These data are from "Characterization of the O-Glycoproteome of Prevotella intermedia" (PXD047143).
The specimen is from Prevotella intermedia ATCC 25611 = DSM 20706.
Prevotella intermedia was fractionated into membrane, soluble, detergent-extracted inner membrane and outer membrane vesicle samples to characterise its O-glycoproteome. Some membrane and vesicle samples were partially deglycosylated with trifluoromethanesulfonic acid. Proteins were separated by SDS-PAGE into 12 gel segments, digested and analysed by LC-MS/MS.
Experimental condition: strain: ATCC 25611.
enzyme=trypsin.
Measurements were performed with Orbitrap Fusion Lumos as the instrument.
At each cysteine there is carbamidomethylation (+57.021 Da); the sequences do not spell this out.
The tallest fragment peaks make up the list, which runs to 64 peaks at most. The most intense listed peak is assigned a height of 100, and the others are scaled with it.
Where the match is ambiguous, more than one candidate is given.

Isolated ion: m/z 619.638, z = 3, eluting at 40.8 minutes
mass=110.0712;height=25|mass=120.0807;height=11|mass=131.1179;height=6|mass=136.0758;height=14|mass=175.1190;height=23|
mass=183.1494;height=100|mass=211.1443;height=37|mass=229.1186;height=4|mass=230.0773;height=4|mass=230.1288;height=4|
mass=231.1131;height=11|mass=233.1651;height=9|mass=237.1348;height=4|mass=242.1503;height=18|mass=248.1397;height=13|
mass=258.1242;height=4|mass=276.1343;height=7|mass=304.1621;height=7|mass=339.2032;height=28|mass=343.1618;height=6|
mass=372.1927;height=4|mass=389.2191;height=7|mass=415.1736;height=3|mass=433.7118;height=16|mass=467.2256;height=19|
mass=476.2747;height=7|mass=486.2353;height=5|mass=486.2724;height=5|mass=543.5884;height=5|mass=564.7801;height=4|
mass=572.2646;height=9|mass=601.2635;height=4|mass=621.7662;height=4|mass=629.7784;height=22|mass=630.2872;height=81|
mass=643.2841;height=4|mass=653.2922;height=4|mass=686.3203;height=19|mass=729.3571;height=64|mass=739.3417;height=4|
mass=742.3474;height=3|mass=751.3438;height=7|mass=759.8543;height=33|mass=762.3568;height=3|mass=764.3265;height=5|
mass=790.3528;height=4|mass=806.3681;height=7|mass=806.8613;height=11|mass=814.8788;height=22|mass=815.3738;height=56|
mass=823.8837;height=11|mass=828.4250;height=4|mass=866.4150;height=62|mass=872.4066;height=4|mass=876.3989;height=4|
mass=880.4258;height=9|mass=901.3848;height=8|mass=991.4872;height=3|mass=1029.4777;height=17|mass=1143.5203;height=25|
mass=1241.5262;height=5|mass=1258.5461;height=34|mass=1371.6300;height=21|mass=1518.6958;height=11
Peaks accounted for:
ion	m/z
imm H	110.0712
imm F	120.0807
imm Y	136.0758
y1	175.1190
a2	183.1494
b2	211.1443
int LD	229.1186
int DN	230.0773
int HV	237.1348
int LQ	242.1503
int QF-CO	248.1397
int QF	276.1343
y2	304.1621
b3	339.2032
int LDN	343.1618
int LQF	389.2191
int NYH	415.1736
y6^2	433.7118
y3	467.2256
b4	486.2724
b9^2	564.7801
y8^2	572.2646
y9^2	629.7784
y4	630.2872
y10^2	686.3203
y5	729.3571
y11-NH3^2	751.3438
y11^2	759.8543
y12-H2O^2	814.8788
y12-NH3^2	815.3738
y12^2	823.8837
b7	828.4250
y6	866.4150
y13^2	880.4258
b8	991.4872
y7	1029.4777
y8	1143.5203
y9-NH3	1241.5262
y9	1258.5461
y10	1371.6300
y11	1518.6958
Peptide call: PLQFLDNYHVYYER 0.99
Mods: none; Elemental formula: C88H121N21O24; Theoretical neutral mass: 1855.8893 Da; Share of listed intensity explained: 88%; Observed mass: 1855.892 Da; Residues the ladder does not order: none